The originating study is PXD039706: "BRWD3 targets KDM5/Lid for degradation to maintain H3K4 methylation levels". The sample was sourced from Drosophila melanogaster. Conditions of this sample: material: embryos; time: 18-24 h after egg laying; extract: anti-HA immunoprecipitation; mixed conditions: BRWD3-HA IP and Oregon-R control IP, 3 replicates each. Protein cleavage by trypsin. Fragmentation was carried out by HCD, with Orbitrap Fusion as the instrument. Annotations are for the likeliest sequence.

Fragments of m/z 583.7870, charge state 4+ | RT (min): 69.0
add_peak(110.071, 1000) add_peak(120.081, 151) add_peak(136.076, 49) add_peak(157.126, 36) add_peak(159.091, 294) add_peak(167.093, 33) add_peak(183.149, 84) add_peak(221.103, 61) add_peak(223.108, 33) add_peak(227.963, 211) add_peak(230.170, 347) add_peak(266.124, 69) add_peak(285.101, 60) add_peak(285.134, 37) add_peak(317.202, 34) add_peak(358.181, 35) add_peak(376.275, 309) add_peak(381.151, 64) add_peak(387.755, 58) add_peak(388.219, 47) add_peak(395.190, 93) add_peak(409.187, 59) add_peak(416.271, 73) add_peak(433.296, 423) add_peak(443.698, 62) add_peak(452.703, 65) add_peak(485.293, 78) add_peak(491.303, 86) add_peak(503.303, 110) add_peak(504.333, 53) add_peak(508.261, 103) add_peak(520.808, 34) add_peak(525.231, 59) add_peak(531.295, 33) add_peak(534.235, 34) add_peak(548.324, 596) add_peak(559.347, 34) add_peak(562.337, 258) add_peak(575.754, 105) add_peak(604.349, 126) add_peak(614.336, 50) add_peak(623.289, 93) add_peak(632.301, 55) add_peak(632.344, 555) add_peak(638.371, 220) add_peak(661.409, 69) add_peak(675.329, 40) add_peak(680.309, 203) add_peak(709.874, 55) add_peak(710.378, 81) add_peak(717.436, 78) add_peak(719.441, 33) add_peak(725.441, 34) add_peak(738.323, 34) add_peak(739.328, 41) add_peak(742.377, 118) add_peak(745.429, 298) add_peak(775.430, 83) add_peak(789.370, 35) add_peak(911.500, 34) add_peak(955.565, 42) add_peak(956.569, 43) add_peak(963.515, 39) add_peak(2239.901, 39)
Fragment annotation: 376.275 [y_1+ +K[+229.1629]]; 491.303 [y_2+ +D]; 638.371 [y_3+ +F]; 775.430 [y_4+ +H]; 388.219 [y_4++]; 508.261 [b_2+ +[+229.1629]-YD]; 623.289 [b_3+ +N[+0.9840]]; 680.309 [b_4+ +G]; 409.187 [b_5++ +H]; 452.703 [b_6++ +S]; 534.235 [b_7++ +Y]; 443.698 [b_6-H2O++]; 525.231 [b_7-H2O++]; 575.754 [b_8-H2O++]; 632.301 [b_9-H2O++]; 110.071 [Imm-H]; 120.081 [Imm-F]; 136.076 [Imm-Y]; 230.170 [cleaved tag]
Top hit: [+229.1629]-YDN[+0.9840]GHSYTLEFHFDK[+229.1629]
How sure: very high
Close rivals: none
PTMs: a TMT 6/10/11-plex tag on the N-terminus, deamidation on N3 and a TMT 6/10/11-plex tag on K15
Molecular formula: C102[13C]8H152N22[15N]2O32
Calculated mass: 2331.1214 Da
Precursor mass error: -1.1 ppm
Matched intensity: 40%
From protein: Nucleosome assembly protein NAP-1 (Nap1, Q24150)
Taxon: Drosophila melanogaster
Neutral mass: 2331.119 Da